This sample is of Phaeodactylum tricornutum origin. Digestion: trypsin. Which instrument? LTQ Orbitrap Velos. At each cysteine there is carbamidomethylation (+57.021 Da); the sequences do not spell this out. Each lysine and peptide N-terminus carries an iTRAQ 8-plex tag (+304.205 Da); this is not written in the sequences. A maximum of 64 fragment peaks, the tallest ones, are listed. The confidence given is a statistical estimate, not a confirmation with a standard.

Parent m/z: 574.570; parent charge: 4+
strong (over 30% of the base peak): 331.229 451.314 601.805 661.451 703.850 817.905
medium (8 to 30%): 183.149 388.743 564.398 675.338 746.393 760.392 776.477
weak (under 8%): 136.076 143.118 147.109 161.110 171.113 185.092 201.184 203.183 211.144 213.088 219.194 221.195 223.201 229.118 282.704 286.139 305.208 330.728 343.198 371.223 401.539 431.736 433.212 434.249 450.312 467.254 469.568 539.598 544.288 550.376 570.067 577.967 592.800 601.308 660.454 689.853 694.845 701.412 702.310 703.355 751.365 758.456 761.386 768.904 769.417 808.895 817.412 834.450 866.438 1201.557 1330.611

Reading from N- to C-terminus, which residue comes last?
Lysine (K)

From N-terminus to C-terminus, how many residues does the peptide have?
16 residues long.

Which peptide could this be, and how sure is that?
- ESGQRAPGDFGLDPLK (prob. 99%)

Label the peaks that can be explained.
b11(2+): 703.850
b13(2+): 817.905
y3(2+): 331.229
b9(2+): 601.805
y1: 451.314
y3: 661.451
b12(2+): 760.392
y2: 564.398
b10(2+): 675.338
internal-PL-CO: 183.149
y4: 776.477
y4(2+): 388.743
internal-GLD: 286.139
b1: 434.249
internal-PL: 211.144
b6(2+): 467.254
internal-LD: 229.118
internal-DP: 213.088
internal-GL: 171.113
internal-DP-CO: 185.092
b11-H2O(2+): 694.845
internal-GL-CO: 143.118
b8(2+): 544.288
y2(2+): 282.704
b5(2+): 431.736
b13-H2O(2+): 808.895
prec-H2O(4+): 570.067
b14(2+): 866.438
b9-H2O(2+): 592.800

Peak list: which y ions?
y1, y2, y3 and y4.